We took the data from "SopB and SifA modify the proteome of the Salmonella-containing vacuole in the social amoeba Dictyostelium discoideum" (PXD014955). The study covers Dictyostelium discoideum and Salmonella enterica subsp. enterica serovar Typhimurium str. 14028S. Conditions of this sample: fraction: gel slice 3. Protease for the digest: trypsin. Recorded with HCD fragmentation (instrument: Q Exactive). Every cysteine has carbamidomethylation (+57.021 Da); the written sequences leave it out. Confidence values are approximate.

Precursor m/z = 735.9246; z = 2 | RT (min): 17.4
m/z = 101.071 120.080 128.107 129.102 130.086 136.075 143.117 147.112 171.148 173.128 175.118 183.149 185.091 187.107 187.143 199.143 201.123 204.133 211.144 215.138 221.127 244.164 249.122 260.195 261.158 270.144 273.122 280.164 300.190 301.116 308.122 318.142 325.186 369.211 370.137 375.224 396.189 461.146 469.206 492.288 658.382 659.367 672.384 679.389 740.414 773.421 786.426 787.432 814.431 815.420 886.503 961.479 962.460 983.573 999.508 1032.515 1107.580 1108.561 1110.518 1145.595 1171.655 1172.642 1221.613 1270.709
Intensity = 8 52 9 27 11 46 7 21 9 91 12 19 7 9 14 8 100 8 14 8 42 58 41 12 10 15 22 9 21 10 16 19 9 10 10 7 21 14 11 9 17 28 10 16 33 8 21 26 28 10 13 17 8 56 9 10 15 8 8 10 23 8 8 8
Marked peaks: 147.112 = y1; 244.164 = y2; 672.384 = y6; 983.573 = y9; 492.288 = y9 2+; 1171.655 = y11; 1270.709 = y12; 201.123 = b2; 300.190 = b3; 129.102 = y1-H2O; 130.086 = y1-NH3; 369.211 = b4-H2O; 173.128 = a2
ID: SIVSTPTISILDPK (near certain, 99%)
Mods: none; Chemical formula: C66H115N15O22; Monoisotopic mass: 1469.8341 Da; Matched intensity: 36%; Bond coverage: 6 of 13; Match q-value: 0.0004; Organism: Dictyostelium discoideum; Order not fixed by the main ion series: S1-I2, S4-T5, P6-I8, S9-D12